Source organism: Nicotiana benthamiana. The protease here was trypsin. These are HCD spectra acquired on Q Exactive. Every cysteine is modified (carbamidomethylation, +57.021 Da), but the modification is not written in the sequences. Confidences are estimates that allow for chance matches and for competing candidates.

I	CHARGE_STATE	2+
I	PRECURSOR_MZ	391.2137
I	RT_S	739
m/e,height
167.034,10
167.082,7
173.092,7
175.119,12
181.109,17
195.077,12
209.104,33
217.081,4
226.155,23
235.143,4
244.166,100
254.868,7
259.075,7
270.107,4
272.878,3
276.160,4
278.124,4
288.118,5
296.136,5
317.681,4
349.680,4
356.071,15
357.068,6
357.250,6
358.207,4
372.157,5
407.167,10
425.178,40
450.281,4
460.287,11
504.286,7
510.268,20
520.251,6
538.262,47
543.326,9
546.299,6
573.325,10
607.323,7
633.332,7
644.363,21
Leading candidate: HASELPK
How sure: 98%
Modified residues: none | Theoretical neutral mass: 780.4130 Da | Precursor mass error: -0.2 ppm | Intensity explained: 69% | Bond coverage: 5 of 6 | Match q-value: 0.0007 | Neutral mass: 780.413 Da | Order not fixed by the main ion series: P6-K7
Peak assignments:
181.109	a2
209.104	b2
217.081	SE internal
226.155	y2-H2O
244.166	y2
270.107	ASE-H2O internal
278.124	b3-H2O
288.118	ASE internal
296.136	b3
357.250	y3
407.167	b4-H2O
425.178	b4
510.268	a5
520.251	b5-H2O
538.262	b5
573.325	y5
644.363	y6